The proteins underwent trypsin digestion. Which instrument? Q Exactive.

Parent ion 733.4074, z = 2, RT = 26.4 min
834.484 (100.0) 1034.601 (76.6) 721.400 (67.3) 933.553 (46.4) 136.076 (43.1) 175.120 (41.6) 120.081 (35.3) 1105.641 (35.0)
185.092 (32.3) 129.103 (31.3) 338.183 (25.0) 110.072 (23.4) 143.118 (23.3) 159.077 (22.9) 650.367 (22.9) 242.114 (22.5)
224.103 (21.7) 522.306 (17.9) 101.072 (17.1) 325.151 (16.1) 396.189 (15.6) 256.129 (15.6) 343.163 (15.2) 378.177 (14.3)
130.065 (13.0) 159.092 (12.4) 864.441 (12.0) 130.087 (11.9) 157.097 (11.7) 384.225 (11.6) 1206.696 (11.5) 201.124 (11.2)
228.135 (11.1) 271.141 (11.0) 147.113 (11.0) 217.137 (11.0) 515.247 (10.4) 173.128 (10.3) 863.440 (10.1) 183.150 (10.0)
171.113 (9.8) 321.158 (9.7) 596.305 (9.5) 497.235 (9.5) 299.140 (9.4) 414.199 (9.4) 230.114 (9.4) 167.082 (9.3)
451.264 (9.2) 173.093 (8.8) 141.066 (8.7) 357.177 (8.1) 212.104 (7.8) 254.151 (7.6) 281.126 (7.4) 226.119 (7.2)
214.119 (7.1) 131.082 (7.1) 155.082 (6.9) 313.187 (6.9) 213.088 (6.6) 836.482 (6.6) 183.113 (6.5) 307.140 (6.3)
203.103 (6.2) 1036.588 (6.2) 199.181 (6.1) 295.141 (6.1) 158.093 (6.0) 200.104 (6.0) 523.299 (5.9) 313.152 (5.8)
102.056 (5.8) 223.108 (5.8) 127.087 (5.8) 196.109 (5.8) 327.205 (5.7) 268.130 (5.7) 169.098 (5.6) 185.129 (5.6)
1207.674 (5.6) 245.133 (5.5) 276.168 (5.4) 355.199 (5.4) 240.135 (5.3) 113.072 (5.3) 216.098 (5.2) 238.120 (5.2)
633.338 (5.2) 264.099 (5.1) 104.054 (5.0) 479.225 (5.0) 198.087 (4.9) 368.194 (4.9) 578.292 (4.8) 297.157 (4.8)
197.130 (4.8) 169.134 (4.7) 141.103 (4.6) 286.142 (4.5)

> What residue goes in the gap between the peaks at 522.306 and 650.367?
Observed difference: 128.061. Matching residue: glutamine (Q). Residue mass: 128.059.

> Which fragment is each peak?
y7 834.484; y9 1034.601; y6 721.400; y8 933.553; imm(Y) 136.076; y1 175.120; y10 1105.641; int TT-H2O 185.092; y2 338.183; b2 159.077; y5 650.367; b3-H2O 242.114; y4 522.306; imm(Q) 101.072; b4-H2O 343.163; int LAQA 384.225; y11 1206.696; int TV 201.124; int AQA 271.141; b6-H2O 515.247; int TV-CO 173.128; y2-NH3 321.158; b5-H2O 414.199; y3 451.264; int TA 173.093; b2-H2O 141.066; a2 131.082; int TA-H2O 155.082; int LAQ 313.187; int TV-H2O 183.113; int TT 203.103; y1-NH3 158.093; int AQ 200.104; int LA 185.129; y5-NH3 633.338

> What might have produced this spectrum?
GTTTATVLAQAIYR (99%)

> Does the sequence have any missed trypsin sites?
Missed cleavages: none.

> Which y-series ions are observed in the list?
y1, y2, y3, y4, y5, y6, y7, y8, y9, y10 and y11.